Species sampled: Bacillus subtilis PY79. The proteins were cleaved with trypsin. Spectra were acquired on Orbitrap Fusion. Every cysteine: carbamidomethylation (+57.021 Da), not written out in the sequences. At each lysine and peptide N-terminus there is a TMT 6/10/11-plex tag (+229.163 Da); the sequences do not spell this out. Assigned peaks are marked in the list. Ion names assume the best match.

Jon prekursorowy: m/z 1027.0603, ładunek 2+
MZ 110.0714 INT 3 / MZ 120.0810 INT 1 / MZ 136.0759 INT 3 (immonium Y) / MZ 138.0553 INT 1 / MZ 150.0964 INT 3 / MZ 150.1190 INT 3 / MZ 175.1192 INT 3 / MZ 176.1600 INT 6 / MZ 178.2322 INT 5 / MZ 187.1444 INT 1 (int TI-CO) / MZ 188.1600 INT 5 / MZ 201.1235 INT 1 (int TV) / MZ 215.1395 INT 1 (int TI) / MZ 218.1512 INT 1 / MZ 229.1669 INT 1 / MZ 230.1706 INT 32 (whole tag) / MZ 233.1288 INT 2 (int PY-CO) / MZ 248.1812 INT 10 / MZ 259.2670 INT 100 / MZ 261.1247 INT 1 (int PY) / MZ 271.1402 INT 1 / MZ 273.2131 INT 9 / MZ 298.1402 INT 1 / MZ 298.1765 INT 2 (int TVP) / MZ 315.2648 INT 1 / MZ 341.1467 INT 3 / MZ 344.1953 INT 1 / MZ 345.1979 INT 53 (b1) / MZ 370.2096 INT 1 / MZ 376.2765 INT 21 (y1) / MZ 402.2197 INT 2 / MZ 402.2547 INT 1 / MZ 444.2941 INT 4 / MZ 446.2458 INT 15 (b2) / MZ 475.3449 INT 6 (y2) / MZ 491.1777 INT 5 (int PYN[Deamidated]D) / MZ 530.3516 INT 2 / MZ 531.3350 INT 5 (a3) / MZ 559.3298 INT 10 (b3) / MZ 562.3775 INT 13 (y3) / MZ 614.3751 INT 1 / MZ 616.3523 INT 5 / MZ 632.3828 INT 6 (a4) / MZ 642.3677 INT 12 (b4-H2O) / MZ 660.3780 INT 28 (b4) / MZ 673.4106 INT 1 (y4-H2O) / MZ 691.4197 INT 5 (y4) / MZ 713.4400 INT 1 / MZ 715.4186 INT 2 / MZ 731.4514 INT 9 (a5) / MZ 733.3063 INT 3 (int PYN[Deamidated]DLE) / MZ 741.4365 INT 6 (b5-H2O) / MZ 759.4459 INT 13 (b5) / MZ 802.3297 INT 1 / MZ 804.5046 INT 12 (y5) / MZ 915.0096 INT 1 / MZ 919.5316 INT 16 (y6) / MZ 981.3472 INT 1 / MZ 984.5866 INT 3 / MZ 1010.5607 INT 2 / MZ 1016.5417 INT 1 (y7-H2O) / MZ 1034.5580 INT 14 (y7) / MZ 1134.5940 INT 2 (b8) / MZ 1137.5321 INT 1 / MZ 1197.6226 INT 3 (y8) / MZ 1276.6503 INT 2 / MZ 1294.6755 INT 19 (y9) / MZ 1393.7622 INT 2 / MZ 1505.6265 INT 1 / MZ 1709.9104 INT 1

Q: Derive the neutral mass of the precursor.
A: M = (m/z − 1.00728) × 2 = 2052.106 Da.

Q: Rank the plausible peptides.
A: N[Deamidated]TITVPYN[Deamidated]DLESVK
Confidence in the match: 99%

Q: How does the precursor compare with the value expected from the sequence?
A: The error is +1.4 ppm, given a calculated m/z of 1027.0589.